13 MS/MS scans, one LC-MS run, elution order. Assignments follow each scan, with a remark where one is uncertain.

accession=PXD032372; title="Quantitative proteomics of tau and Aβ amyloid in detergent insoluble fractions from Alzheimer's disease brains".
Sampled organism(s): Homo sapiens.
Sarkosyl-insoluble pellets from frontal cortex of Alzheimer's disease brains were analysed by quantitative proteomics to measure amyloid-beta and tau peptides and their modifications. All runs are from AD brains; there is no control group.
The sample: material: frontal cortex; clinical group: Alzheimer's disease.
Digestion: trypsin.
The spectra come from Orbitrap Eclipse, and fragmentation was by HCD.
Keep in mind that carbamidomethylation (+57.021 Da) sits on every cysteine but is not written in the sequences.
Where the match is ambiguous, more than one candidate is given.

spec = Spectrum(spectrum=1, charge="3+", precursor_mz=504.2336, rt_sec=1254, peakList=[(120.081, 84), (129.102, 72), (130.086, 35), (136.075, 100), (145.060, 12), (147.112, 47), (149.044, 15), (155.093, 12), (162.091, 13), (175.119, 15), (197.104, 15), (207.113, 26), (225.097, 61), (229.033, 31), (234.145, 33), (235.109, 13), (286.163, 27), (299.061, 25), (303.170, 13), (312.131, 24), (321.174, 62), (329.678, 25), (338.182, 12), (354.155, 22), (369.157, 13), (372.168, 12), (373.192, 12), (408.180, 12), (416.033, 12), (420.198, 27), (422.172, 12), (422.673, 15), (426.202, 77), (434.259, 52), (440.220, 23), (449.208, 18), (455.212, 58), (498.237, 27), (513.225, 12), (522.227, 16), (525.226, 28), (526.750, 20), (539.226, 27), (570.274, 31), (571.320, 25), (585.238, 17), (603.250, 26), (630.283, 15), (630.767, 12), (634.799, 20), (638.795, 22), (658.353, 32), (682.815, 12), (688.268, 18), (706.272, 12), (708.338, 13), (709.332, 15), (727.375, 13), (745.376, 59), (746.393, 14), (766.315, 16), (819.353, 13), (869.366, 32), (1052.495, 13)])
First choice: FSHSGSYSSHISSK [99%]
Intensity explained: 73%; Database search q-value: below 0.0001; Measured neutral mass: 1509.679 Da
Fragment matches: {"imm. F": 120.081, "y1-H2O": 129.102, "y1-NH3": 130.086, "imm. Y": 136.075, "SG internal": 145.060, "y1": 147.112, "SH-CO internal": 197.104, "a2": 207.113, "SH internal": 225.097, "y2": 234.145, "b2": 235.109, "y5++": 286.163, "y3-H2O": 303.170, "SHS internal": 312.131, "y3": 321.174, "y6++": 329.678, "SHI internal": 338.182, "b3-H2O": 354.155, "b3": 372.168, "y7++": 373.192, "y12+++": 426.202, "y4": 434.259, "y13+++": 455.212, "y9++": 498.237, "y10++": 526.750, "b10++": 539.226, "y11++": 570.274, "y5": 571.320, "b6-H2O": 585.238, "b6": 603.250, "b12-H2O++": 630.283, "y12++": 638.795, "y6": 658.353, "y7-H2O": 727.375, "y7": 745.376, "b7": 766.315, "y10": 1052.495}

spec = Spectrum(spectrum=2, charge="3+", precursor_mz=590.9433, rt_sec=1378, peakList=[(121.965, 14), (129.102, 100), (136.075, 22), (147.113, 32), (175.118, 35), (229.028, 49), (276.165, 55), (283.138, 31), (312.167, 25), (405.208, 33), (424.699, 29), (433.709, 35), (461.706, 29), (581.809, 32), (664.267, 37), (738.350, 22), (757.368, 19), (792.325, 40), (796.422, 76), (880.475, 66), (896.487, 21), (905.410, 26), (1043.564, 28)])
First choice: LREDHSQLQAECER [90%]
Intensity explained: 26%; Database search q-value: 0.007; Species: Homo sapiens; Measured neutral mass: 1769.808 Da
Fragment matches: {"y1": 175.118, "b7-H2O++": 424.699, "b7++": 433.709, "y5": 664.267, "b6": 738.350, "y6": 792.325, "y7": 905.410}

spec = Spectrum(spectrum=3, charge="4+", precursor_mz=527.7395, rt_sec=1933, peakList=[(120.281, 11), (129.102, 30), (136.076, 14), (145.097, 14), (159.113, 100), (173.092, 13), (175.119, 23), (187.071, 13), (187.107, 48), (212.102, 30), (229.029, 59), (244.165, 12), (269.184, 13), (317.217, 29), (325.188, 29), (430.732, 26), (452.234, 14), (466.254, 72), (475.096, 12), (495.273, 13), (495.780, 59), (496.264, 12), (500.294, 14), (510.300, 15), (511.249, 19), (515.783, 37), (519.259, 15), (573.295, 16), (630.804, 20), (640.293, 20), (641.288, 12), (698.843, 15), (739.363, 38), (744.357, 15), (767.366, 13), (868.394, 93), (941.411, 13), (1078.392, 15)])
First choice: TAKDSDDDDDVAVTVDRDR [90%]
Intensity explained: 25%; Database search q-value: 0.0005; Species: Homo sapiens; Measured neutral mass: 2106.929 Da
Fragment matches: {"a2": 145.097, "b2": 173.092, "y1": 175.119, "y7++": 430.732, "y8++": 466.254, "y9++": 515.783, "y10++": 573.295, "y11++": 630.804, "y6-NH3": 744.357, "b10": 1078.392}

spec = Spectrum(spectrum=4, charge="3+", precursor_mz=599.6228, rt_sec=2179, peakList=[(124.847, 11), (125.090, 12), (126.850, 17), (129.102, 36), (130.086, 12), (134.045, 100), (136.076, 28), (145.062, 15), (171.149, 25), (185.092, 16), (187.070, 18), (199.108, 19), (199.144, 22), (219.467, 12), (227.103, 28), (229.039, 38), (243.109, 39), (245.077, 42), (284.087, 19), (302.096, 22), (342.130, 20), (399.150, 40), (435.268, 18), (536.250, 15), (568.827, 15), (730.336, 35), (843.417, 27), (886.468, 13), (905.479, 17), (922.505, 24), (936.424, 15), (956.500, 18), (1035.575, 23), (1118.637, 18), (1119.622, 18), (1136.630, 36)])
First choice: VVVHKETEITPEDGED [90%]
Intensity explained: 57%; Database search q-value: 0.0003; Species: Homo sapiens; Measured neutral mass: 1795.847 Da
Fragment matches: {"y1": 134.045, "a2": 171.149, "GE internal": 187.070, "TP internal": 199.108, "b2": 199.144, "PE internal": 227.103, "y2-H2O": 245.077, "y3-H2O": 302.096, "PED internal": 342.130, "PEDG internal": 399.150, "b4": 435.268, "b10++": 568.827, "b8-NH3": 905.479, "b8": 922.505, "b9": 1035.575, "b10-H2O": 1118.637, "b10-NH3": 1119.622, "b10": 1136.630}

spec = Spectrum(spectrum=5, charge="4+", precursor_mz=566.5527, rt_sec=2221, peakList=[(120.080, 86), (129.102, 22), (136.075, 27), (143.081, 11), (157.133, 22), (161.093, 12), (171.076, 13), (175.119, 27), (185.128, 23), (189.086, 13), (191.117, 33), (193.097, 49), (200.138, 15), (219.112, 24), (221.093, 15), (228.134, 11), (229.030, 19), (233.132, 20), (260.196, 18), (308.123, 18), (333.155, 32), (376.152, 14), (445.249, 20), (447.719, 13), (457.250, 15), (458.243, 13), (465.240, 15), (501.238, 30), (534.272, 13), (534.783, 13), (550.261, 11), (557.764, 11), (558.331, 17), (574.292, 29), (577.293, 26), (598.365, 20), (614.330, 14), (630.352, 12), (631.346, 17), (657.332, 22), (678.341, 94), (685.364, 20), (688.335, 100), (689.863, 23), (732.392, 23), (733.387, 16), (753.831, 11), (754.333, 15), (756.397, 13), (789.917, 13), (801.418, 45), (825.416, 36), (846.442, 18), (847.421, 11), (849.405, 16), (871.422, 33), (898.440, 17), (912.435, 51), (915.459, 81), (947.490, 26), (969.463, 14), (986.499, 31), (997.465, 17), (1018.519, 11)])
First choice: DRTQIALSPNNHEVHIYKK [55%]
Measured neutral mass: 2262.182 Da
Fragment matches: {"y1-H2O": 129.102, "imm. Y": 136.075, "b4": 501.238, "b5": 614.330, "b6": 685.364, "y11++": 689.863, "y12++": 733.387, "y13++": 789.917, "b17-NH3++": 986.499}
Probably co-isolated: FANLNEQAAR/2 at m/z 567.29, with y1 175.119, b2 219.112, b3 333.155, y4 445.249, y5 574.292, y6 688.335, y7 801.418, y8 915.459

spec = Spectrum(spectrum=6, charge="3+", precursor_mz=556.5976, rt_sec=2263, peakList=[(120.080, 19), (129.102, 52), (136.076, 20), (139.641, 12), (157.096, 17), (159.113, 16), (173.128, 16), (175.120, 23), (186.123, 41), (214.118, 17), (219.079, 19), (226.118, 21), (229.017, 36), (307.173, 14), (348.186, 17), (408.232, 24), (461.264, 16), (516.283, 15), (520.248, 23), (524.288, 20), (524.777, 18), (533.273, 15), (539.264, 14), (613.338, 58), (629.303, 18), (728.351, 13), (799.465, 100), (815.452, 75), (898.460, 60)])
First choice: RAEYFDGSEPVQNR [80%]
Measured neutral mass: 1666.771 Da
Fragment matches: {"imm. F": 120.080, "imm. Y": 136.076, "y1": 175.120, "y5++": 307.173, "y4": 516.283, "b4": 520.248, "y5": 613.338}

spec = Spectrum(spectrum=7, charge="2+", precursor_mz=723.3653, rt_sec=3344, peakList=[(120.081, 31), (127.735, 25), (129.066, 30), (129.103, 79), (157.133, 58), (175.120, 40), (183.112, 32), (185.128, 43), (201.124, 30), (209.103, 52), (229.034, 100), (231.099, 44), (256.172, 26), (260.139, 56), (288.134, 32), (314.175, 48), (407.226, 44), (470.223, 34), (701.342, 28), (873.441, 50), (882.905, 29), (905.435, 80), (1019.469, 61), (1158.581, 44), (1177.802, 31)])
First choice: AIEINPDSAQPYK [90%]
Intensity explained: 37%; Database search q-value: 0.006; Measured neutral mass: 1444.716 Da
Fragment matches: {"y1-H2O": 129.103, "a2": 157.133, "b2": 185.128, "b3": 314.175, "y3": 407.226, "y8": 905.435, "y9": 1019.469}

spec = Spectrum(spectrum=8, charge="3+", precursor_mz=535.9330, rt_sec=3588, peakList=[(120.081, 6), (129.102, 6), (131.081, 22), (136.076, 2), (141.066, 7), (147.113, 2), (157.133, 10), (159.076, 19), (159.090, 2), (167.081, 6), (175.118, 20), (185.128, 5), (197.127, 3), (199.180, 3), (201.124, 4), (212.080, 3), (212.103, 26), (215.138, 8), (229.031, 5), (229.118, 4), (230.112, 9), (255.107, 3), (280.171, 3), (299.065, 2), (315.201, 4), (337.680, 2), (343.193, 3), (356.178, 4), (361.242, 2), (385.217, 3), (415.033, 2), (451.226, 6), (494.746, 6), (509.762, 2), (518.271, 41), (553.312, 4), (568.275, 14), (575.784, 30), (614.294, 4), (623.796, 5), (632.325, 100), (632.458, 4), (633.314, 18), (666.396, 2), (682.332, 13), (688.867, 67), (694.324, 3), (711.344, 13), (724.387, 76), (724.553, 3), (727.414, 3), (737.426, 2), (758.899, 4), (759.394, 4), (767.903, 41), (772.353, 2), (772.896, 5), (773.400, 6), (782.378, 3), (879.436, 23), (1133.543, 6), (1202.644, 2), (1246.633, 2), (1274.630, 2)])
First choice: ELVEFAQDDDRLR [75%]
Measured neutral mass: 1604.777 Da
Fragment matches: {"imm. F": 120.081, "y1": 175.118, "a2": 215.138, "y4++": 280.171, "y5++": 337.680, "y8++": 494.746, "y9++": 568.275, "y10-H2O++": 623.796, "y11++": 682.332, "y6-NH3": 772.353}
Probably co-isolated: ASALIDRPAPYFER/3 at m/z 535.95, with b2 159.076, b3 230.112, y3 451.226, y4 614.294, y5 711.344, y6 782.378, y7 879.436

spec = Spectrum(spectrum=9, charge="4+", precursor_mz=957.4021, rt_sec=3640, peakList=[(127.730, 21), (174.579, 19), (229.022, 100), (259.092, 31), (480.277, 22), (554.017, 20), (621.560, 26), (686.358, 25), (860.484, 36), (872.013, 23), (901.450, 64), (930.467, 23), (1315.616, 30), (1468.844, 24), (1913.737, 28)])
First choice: EGEQEIHVAQGEDDEEEEEEAEEEGVSGASLSSHR [60%]
Measured neutral mass: 3825.579 Da
Fragment matches: {"y6": 686.358, "y9": 901.450, "y13": 1315.616}

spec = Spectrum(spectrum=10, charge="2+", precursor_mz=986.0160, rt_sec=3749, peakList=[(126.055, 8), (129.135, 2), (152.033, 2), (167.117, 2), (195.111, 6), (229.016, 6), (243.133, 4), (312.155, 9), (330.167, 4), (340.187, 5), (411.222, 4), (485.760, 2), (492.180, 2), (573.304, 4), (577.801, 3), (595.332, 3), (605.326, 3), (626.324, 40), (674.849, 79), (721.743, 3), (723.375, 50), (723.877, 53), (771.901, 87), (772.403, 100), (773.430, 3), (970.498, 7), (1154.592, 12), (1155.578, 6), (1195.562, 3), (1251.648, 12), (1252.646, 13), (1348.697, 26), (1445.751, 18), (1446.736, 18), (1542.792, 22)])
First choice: LESVPPPPPSPSAAAAGAAGAR [90%]
Intensity explained: 90%; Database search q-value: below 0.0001; Species: Homo sapiens; Measured neutral mass: 1970.017 Da
Fragment matches: {"PP-CO internal": 167.117, "PP internal": 195.111, "b2": 243.133, "b3-H2O": 312.155, "b3": 330.167, "b4-H2O": 411.222, "y12++": 485.760, "y7": 573.304, "y14++": 577.801, "b6-H2O": 605.326, "y15++": 626.324, "y16++": 674.849, "y17++": 723.375, "y17++ isotope": 723.877, "y18++": 771.901, "y18++ isotope": 772.403, "y12": 970.498, "y14": 1154.592, "y15": 1251.648, "y15 isotope": 1252.646, "y16": 1348.697, "y17": 1445.751, "y18": 1542.792}

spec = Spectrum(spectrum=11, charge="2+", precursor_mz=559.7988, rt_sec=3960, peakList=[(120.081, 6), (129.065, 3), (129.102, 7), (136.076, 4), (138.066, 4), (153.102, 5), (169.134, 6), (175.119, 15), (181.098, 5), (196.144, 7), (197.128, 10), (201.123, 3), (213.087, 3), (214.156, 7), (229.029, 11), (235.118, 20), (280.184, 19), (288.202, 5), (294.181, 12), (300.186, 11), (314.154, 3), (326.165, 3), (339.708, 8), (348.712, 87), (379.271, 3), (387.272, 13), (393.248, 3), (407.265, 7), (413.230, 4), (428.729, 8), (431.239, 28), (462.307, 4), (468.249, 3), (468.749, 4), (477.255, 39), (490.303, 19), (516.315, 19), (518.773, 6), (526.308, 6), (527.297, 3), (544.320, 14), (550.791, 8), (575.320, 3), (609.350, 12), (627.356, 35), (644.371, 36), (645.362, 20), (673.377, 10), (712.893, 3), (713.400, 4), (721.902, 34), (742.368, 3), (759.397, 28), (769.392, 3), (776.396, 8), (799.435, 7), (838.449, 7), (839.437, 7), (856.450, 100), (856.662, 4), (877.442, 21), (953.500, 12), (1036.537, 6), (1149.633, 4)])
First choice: QITMEELVR [90%]
Intensity explained: 14%; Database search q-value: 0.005; Species: Homo sapiens; Measured neutral mass: 1117.583 Da
Fragment matches: {"y1": 175.119, "a2": 214.156, "b3-NH3": 326.165, "y3": 387.272, "y4": 516.315, "parent-H2O++": 550.791, "y5": 645.362, "y6": 776.396, "y7": 877.442}

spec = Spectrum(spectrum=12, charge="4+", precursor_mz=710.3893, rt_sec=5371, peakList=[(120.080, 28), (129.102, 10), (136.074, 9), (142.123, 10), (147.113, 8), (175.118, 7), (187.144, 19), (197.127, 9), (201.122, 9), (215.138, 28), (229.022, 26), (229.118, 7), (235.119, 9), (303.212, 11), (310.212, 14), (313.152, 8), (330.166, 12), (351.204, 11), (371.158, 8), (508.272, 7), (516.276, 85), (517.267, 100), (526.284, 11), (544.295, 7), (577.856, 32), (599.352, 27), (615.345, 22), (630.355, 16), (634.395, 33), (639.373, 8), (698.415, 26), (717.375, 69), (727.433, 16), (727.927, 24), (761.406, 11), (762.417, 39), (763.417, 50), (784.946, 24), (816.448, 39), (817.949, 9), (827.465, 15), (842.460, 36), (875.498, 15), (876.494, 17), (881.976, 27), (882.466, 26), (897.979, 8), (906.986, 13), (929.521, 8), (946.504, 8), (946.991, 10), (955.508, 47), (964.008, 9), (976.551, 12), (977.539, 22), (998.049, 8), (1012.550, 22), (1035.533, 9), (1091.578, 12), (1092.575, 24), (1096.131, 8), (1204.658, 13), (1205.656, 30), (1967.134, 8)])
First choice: KTQVAAVETGGITQHIGAFLVSLPSGEK [90%]
Intensity explained: 38%; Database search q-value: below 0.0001; Species: Homo sapiens; Measured neutral mass: 2837.528 Da
Fragment matches: {"imm. F": 120.080, "y1-H2O": 129.102, "y1": 147.113, "VET internal": 330.166, "PSGE internal": 371.158, "y5": 517.267, "b6": 599.352, "b7": 698.415, "y7": 717.375, "b15++": 761.406, "y8": 816.448, "b16++": 817.949, "b8": 827.465, "y16++": 842.460, "b18++": 881.976, "b19-H2O++": 946.504, "b19-NH3++": 946.991, "b19++": 955.508, "y12": 1204.658}
Probably co-isolated: LTLDTIFVPNTGK/2 at m/z 709.90, with b2 215.138, y5 516.276, b5 544.295, y6 615.345, y7 762.417, y8 875.498, y9 976.551, y10 1091.578

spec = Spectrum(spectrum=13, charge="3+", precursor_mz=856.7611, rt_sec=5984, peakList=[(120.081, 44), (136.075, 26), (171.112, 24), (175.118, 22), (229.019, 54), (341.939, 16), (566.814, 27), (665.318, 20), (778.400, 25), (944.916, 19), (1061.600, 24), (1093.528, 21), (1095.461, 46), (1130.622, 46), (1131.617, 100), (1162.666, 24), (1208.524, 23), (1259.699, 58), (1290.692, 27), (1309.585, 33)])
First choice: GRDGCEYSLGLTPTGILIFEGANK [90%]
Intensity explained: 51%; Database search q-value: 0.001; Species: Homo sapiens; Measured neutral mass: 2567.261 Da
Fragment matches: {"imm. F": 120.081, "imm. Y": 136.075, "LG internal": 171.112, "y6": 665.318, "y7": 778.400, "y10": 1061.600, "b10": 1095.461, "y11": 1162.666, "b11": 1208.524, "y12": 1259.699, "b12": 1309.585}